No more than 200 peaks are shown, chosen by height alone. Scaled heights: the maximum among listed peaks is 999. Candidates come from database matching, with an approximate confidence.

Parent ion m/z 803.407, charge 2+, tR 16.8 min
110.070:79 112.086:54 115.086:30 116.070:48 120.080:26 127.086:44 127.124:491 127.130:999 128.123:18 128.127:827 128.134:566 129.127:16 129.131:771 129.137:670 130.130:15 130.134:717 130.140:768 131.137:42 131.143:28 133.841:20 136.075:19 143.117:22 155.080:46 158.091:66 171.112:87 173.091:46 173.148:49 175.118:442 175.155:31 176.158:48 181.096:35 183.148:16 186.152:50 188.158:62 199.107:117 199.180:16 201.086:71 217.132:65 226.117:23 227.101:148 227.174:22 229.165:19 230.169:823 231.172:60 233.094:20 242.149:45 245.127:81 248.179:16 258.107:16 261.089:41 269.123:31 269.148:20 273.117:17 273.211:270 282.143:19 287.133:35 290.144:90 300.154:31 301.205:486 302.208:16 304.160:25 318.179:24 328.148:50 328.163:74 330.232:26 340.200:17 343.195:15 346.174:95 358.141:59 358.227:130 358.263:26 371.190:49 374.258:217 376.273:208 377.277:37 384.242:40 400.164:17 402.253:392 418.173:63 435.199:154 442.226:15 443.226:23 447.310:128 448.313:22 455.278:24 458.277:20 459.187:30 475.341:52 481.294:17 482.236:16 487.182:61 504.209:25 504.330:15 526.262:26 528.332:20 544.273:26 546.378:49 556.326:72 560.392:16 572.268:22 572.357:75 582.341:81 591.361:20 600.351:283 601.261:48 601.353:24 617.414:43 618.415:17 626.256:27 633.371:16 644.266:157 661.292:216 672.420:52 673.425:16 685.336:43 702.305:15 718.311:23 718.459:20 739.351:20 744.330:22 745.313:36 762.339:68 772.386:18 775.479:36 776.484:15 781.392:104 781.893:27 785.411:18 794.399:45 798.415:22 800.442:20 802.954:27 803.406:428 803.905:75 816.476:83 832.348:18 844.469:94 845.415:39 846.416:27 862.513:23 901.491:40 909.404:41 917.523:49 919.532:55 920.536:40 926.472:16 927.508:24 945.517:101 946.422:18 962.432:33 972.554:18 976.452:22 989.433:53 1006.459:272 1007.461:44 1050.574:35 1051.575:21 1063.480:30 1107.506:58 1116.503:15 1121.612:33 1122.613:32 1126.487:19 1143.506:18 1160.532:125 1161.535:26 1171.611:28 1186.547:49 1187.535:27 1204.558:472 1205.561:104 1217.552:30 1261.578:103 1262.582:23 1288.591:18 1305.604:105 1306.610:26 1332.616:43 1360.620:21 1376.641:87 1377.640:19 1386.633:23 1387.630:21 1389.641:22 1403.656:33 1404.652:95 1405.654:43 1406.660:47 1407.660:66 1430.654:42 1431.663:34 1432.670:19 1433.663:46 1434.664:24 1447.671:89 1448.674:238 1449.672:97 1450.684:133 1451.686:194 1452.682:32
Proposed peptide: (+229.16)-ATPTPFTPEMER
Estimated probability: 99%
Alternatives: none in contention
Formula: C68[13C]4H113N16[15N]O22S | Calculated monoisotopic mass: 1604.8071 Da | Bonds covered: 10 of 11 | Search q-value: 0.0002 | Observed mass: 1604.799 Da | Residues whose order the peaks leave open: P8-E9
Peak annotations: {"175.118": "y1", "304.160": "y2", "435.199": "y3", "661.292": "y5", "762.339": "y6", "909.404": "y7", "1006.459": "y8", "1107.506": "y9", "1204.558": "y10", "1305.604": "y11", "301.205": "b1", "402.253": "b2", "600.351": "b4", "844.469": "b6", "945.517": "b7", "1171.611": "b9", "158.091": "y1-NH3", "287.133": "y2-NH3", "418.173": "y3-NH3", "644.266": "y5-NH3", "744.330": "y6-H2O", "745.313": "y6-NH3", "989.433": "y8-NH3", "1186.547": "y10-H2O", "1187.535": "y10-NH3", "384.242": "b2-H2O", "481.294": "b3-H2O", "582.341": "b4-H2O", "927.508": "b7-H2O", "273.211": "a1", "374.258": "a2", "572.357": "a4", "816.476": "a6", "917.523": "a7", "794.399": "precursor-H2O^2", "803.406": "precursor^2", "171.112": "internal TP-CO", "181.096": "internal TP-H2O", "199.107": "internal TP", "217.132": "internal PF-CO", "227.101": "internal PE", "233.094": "internal EM-CO", "245.127": "internal PF", "261.089": "internal EM", "282.143": "internal TPT-H2O", "300.154": "internal TPT", "328.148": "internal TPE", "328.163": "internal TPF-H2O", "346.174": "internal TPF", "358.141": "internal PEM", "443.226": "internal PTPF", "459.187": "internal TPEM", "487.182": "internal PEME", "544.273": "internal PTPFT", "572.268": "internal PFTPE", "112.086": "imm R-NH3", "120.080": "imm F", "230.169": "tag ion", "127.124": "reporter ion", "127.130": "reporter ion", "128.123": "reporter ion", "128.127": "reporter ion", "128.134": "reporter ion", "129.127": "reporter ion", "129.131": "reporter ion", "129.137": "reporter ion", "130.130": "reporter ion", "130.134": "reporter ion", "130.140": "reporter ion", "131.137": "reporter ion", "131.143": "reporter ion", "231.172": "tag ion M+1", "302.208": "b1 M+1", "601.353": "b4 M+1", "803.905": "precursor^2 M+1", "1007.461": "y8 M+1", "1205.561": "y10 M+1", "1306.610": "y11 M+1"}

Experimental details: The proteins were cleaved with trypsin. The experiment used HCD for fragmentation.